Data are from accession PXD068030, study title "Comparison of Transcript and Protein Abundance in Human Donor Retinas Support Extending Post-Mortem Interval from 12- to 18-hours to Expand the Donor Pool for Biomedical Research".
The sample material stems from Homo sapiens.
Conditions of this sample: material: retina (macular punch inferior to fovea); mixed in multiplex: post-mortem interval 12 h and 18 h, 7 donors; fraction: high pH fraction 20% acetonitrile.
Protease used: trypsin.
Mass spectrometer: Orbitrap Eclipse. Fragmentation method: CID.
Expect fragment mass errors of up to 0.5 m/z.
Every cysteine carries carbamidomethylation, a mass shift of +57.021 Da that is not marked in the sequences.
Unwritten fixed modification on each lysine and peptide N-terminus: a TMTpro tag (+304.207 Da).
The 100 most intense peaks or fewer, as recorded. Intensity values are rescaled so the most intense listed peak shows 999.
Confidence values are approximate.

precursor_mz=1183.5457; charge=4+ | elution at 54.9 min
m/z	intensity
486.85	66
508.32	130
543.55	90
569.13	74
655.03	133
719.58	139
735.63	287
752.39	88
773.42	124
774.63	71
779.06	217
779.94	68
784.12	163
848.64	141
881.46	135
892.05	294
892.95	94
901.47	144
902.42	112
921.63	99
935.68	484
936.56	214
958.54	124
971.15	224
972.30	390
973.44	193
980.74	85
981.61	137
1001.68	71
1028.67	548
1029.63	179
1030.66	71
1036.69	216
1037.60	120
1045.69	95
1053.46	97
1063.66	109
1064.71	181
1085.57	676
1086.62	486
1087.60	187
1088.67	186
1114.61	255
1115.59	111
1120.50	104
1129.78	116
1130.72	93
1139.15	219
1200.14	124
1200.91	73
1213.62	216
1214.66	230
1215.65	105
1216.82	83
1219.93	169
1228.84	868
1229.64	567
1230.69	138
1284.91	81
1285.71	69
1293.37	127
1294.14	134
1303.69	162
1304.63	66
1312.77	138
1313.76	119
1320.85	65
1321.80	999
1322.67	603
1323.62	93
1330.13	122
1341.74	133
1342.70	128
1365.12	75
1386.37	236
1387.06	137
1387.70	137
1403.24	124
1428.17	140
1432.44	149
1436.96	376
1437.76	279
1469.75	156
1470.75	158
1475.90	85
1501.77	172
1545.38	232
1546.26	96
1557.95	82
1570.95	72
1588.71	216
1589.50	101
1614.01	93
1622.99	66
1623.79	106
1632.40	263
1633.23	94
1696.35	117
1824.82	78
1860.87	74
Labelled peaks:
b6++	486.85
y2	508.32
y7++	569.13
y9++	655.03
y10++	719.58
y4	752.39
b4	773.42
y11++	784.12
y12++	848.64
y5	881.46
y13++	892.05
b5	901.47
y14++	935.68
y15++	971.15
b6	972.30
b6 M+1	973.44
y16++	1028.67
b7	1085.57
b7 M+1	1086.62
y18++	1114.61
y20++	1200.14
b8	1213.62
y21++	1228.84
y22++	1293.37
b22-H2O++	1294.14
y23++	1321.80
b9	1341.74
b9 M+1	1342.70
y24++	1386.37
y25++	1436.96
b10	1469.75
b10 M+1	1470.75
Best hit: FTGYQAIQQQSSSETEGEGGNTADASSEEEGDRVEEDGK
Match probability: 0.99
Close rivals: nothing close
Formula: C181[13C]14H302N50[15N]4O82; Matched intensity: 47%; Bond coverage: 26 of 38; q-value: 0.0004; From protein: Hepatoma-derived growth factor-related protein 3 (HDGFL3, Q9Y3E1); Protein's organism: Homo sapiens; Observed mass: 4730.154 Da; Order not shown by the fragments: F1-Y4, S11-E14, G20-N21, T22-A23, G31-D32, R33-V34, E36-D37, G38-K39